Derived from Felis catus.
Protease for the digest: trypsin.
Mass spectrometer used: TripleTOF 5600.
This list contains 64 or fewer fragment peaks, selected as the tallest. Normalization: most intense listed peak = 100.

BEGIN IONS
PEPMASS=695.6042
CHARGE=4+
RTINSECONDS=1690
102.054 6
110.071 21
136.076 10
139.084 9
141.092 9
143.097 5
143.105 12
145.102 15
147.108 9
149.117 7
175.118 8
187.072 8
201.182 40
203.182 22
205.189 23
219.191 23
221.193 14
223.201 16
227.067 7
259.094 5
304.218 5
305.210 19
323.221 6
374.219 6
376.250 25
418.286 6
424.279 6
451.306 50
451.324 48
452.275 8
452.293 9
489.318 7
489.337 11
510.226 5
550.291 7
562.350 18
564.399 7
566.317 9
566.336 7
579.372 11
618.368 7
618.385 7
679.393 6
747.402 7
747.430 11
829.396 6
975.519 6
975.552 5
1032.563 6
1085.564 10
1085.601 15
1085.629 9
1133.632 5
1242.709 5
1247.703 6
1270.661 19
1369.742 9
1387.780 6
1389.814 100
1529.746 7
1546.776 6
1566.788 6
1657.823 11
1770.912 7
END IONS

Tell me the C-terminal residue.
It is lysine (K).

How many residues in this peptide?
Its length is 19 residues.

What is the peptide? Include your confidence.
[+304.2054]-ALEELDGTHVC[+57.0215]QLGEEDQK[+304.2054] - very high, 99%

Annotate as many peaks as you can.
451.324 [y1] | 579.372 [y2] | 376.250 [b1] | 489.337 [b2] | 618.368 [b3] | 747.430 [b4] | 975.519 [b6] | 1032.563 [b7] | 1270.661 [b9] | 1369.742 [b10] | 1529.746 [b11] | 1657.823 [b12] | 829.396 [b12 2+] | 1770.912 [b13] | 562.350 [y2-NH3] | 102.054 [imm E] | 110.071 [imm H]

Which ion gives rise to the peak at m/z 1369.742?
The ion observed at m/z 1369.742 is b10. It represents the first 10 residues (ALEELDGTHV), charge 1+.

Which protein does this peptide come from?
Integrin beta (ITGB4, A0ABI8ACR6), residues 414 to 432.